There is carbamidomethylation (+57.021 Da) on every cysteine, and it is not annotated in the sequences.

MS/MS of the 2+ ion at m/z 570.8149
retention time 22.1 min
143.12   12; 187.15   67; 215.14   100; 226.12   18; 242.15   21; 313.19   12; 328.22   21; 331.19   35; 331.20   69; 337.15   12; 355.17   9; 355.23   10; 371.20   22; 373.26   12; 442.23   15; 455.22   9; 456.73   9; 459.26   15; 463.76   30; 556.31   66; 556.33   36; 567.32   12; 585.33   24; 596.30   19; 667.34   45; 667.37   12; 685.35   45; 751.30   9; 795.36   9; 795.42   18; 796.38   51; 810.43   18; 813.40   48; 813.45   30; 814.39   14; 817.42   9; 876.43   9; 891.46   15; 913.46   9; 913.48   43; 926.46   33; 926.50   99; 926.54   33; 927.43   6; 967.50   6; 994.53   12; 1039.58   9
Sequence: TLLQEPQPSK
Posterior probability: 99%
Calculated mass: 1139.6186 Da
Precursor error: -3.0 ppm
Intensity explained: 51%
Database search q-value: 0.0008
Observed mass: 1139.615 Da
Peak annotations: b2 = 215.14, int. PQ = 226.12, y3-H2O = 313.19, b3 = 328.22, int. QEP-H2O = 337.15, int. QEP = 355.17, y4-NH3 = 442.23, y4 = 459.26, y5 = 556.31, b5-H2O = 567.32, b5 = 585.33, y6-H2O = 667.34, y6 = 685.35, y7-NH3 = 796.38, b7 = 810.43, y7 = 813.40, y8 = 926.50, b9 = 994.53, y9 = 1039.58

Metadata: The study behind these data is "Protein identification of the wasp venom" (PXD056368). Experimental condition: organism: Vespa mandarinia; material: venom sac (female wasp); extract: acetone-precipitated protein, SDS-PAGE in-gel tryptic digest. The digest was prepared with trypsin. Acquisition instrument: TripleTOF 5600+.